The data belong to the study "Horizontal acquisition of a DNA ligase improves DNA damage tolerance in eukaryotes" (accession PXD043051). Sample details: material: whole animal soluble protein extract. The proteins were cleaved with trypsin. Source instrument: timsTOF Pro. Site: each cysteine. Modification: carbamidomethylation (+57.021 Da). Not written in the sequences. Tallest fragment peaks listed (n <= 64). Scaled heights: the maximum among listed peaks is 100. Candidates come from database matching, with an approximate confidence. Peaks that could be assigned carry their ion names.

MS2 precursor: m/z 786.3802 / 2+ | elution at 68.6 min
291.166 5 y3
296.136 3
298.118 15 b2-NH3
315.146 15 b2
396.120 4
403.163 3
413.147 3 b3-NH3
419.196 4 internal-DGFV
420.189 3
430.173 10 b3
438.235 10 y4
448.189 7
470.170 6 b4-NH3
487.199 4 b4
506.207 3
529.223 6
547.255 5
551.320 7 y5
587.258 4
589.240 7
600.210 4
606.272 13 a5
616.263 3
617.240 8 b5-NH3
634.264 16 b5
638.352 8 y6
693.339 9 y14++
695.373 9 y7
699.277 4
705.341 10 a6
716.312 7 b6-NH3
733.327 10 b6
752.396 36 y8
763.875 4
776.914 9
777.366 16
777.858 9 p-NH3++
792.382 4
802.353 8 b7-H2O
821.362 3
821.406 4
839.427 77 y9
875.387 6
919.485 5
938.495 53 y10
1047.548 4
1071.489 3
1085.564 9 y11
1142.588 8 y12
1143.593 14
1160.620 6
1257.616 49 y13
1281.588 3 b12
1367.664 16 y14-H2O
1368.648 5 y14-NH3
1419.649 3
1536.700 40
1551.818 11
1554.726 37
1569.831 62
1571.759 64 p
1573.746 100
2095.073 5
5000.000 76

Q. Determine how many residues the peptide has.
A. Residue count: 15.

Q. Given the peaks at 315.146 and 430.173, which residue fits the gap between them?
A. A difference of 115.027 is observed; it matches aspartate (D), residue mass 115.027.

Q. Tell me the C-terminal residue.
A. Lysine, written K.

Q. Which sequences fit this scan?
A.
1. WQDGFVSGGSLFGSK | 0.99

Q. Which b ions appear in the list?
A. b2, b3, b4, b5, b6 and b12.

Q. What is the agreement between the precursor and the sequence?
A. Referenced to the computed m/z of 786.3781, the error is +2.7 ppm.

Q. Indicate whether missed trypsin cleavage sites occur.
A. No, none.